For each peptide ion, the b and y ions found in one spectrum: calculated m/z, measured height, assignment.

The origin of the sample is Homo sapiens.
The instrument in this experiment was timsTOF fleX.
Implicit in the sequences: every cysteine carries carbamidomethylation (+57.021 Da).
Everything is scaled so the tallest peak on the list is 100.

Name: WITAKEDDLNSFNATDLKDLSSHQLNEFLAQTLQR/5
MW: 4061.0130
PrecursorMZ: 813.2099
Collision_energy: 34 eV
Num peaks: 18
300.171 33 b2
303.178 57 y2
416.262 100 y3
517.309 52 y4
637.307 49 b11^2
645.368 79 y5
716.405 56 y6
829.489 51 y7
853.905 15 b15^2
886.458 13 y15^2
943.000 73 y16^2
959.447 66 b8
967.960 50 b17^2
976.557 43 y8
1000.513 40 y17^2
1072.531 51 b9
1089.521 12 b19^2
1219.643 27 y10

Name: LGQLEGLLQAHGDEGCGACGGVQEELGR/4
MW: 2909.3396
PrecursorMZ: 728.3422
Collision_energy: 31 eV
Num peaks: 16
299.171 41 b3
541.298 29 b5
552.759 57 y10^2
588.277 11 y11^2
603.310 83 y5
731.368 75 y6
731.370 54 b14^2
824.488 20 b8
868.407 33 b17^2
887.458 29 y8
903.926 46 b18^2
944.480 60 y9
983.941 100 b19^2
1040.962 51 b21^2
1090.497 43 b22^2
1104.510 24 y10

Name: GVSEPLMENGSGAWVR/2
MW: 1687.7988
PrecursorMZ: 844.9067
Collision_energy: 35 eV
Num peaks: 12
373.172 35 b4
583.309 65 b6
675.357 100 y6
714.349 58 b7
732.379 45 y7
843.392 69 b8
846.422 73 y8
975.464 30 y9
1106.505 14 y10
1158.510 55 b12
1316.642 34 y12
1415.626 63 b14

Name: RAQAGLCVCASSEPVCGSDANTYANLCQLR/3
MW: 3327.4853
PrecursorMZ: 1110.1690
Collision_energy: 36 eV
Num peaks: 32
356.204 58 b3
379.192 100 b7^2
427.241 65 b4
576.292 74 y4
689.376 42 y5
695.814 71 b13^2
757.377 28 b7
793.874 92 b15^2
803.419 47 y6
856.446 72 b8
873.890 55 b16^2
874.456 63 y7
945.916 72 b18^2
969.943 54 y17^2
1003.430 69 b19^2
1016.476 12 b9
1034.465 71 y18^2
1037.520 31 y8
1038.948 60 b20^2
1087.514 81 b10
1121.497 13 y20^2
1138.567 63 y9
1146.494 50 b22^2
1174.546 27 b11
1228.025 83 b23^2
1237.031 86 y22^2
1252.610 40 y10
1261.578 56 b12
1320.565 94 b25^2
1377.107 33 b26^2
1390.620 54 b13
1438.674 40 y12

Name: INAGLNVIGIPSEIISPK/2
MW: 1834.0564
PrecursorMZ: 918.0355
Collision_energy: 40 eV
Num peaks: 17
331.198 59 y3
356.193 44 b4
444.282 43 y4
469.277 53 b5
557.366 17 y5
583.320 60 b6
682.388 79 b7
795.472 22 b8
852.494 48 b9
870.493 63 y8
965.578 53 b10
983.577 27 y9
1040.599 100 y10
1153.683 60 y11
1252.751 35 y12
1366.794 33 y13
1479.878 19 y14

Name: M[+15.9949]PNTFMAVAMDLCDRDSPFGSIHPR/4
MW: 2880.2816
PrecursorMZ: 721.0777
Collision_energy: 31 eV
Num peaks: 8
460.186 83 b4
609.347 68 y5
772.357 90 y13^2
809.332 14 b7
886.413 92 y15^2
908.400 100 b8
979.438 82 b9
986.407 73 b17^2

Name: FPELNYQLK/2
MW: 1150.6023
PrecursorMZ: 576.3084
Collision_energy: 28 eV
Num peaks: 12
374.171 35 b3
388.255 51 y3
487.255 63 b4
551.319 40 y4
601.298 7 b5
665.362 51 y5
764.361 41 b6
778.446 60 y6
892.420 48 b7
907.488 100 y7
1004.541 42 y8
1005.504 55 b8

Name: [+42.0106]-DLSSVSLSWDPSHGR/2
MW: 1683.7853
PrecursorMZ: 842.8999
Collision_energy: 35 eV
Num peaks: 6
631.293 30 b6
744.377 45 b7
831.409 33 b8
854.390 52 y7
941.422 50 y8
1054.506 100 y9

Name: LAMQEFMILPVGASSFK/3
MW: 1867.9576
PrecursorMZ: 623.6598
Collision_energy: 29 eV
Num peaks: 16
396.716 73 y8^2
444.228 25 b4
468.245 30 y4
539.282 25 y5
573.270 18 b5
596.304 13 y6
695.372 41 y7
720.339 36 b6
792.425 100 y8
851.379 25 b7
905.509 26 y9
964.463 17 b8
1018.593 5 y10
1077.547 25 b9
1149.634 22 y11
1553.803 5 y14

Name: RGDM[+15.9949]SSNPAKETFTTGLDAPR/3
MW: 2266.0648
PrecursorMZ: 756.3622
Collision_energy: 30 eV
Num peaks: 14
343.209 61 y3
595.267 48 b11^2
645.791 100 b12^2
668.349 60 y12^2
719.325 50 b13^2
752.394 61 y14^2
764.299 53 b7
820.373 63 b15^2
830.437 55 y8
905.425 39 b17^2
932.389 22 b9
977.505 67 y9
1207.595 47 y11
1335.690 62 y12

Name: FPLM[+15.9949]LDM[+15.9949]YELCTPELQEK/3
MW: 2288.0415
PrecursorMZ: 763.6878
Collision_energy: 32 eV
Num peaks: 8
646.341 100 y5
705.334 78 y11^2
743.393 28 y6
844.441 51 y7
880.394 77 b7
1043.458 62 b8
1172.500 45 b9
1285.584 32 b10

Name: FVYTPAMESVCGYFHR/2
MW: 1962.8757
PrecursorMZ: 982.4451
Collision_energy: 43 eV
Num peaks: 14
312.178 46 y2
410.207 85 b3
459.246 67 y3
511.255 67 b4
679.331 61 y5
679.345 100 b6
839.362 16 y6
938.430 64 y7
939.428 61 b8
1025.462 51 y8
1026.460 17 b9
1154.505 48 y9
1285.545 14 y10
1453.635 48 y12

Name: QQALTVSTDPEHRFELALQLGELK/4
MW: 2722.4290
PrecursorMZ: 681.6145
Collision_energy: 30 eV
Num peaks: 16
389.239 51 y3
446.261 100 y4
542.293 73 b5
559.345 57 y5
687.404 39 y6
728.394 81 b7
829.441 52 b8
871.525 14 y8
890.491 92 y15^2
944.468 68 b9
948.005 52 y16^2
998.529 68 y17^2
1042.045 74 y18^2
1083.053 38 b19^2
1091.579 52 y19^2
1113.651 50 y10

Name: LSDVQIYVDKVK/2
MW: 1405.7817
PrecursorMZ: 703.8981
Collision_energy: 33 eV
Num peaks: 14
316.150 79 b3
374.276 54 y3
415.219 81 b4
489.303 46 y4
543.277 28 b5
588.372 53 y5
656.361 63 b6
751.435 100 y6
819.425 23 b7
864.519 85 y7
992.578 62 y8
1161.615 61 b10
1206.673 23 y10
1260.683 10 b11